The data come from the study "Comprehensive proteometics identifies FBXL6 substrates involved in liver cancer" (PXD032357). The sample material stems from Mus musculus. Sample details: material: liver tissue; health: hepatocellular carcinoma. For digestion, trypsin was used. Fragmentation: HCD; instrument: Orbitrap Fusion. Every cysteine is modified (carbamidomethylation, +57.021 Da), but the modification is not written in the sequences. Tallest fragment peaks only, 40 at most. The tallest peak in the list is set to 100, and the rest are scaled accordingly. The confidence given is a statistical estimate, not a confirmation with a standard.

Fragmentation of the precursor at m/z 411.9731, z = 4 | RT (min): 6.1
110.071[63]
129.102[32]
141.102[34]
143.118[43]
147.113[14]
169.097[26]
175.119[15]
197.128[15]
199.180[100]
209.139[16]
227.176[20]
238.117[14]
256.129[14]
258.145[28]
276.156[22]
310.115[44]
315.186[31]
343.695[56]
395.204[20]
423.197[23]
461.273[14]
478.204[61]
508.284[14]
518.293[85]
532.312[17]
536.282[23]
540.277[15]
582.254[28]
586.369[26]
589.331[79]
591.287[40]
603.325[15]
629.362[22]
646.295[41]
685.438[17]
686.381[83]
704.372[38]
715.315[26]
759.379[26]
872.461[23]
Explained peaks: 110.071 -> Imm-H; 129.102 -> y1-H2O; 141.102 -> internal PA-CO; 147.113 -> y1; 169.097 -> internal PA; 199.180 -> a2; 227.176 -> b2; 238.117 -> internal PAS-H2O; 256.129 -> internal PAS; 258.145 -> y2-H2O; 276.156 -> y2; 310.115 -> internal DGH; 343.695 -> y5 2+; 423.197 -> internal LDGH; 518.293 -> y3; 536.282 -> b5; 540.277 -> internal PAK[+114.0429]E; 589.331 -> y4; 686.381 -> y5; 704.372 -> b7; 872.461 -> b9
Ranking:
  LLDGHPAPASPAK[+114.0429]EK | 99%
Molecular formula: C72H117N21O23
Calculated monoisotopic mass: 1643.8631 Da
Explained intensity: 63%
Backbone bonds with an ion: 9 of 14
Neutral mass: 1643.863 Da
Order not shown by the fragments: D3-H5, P6-A7, P8-A9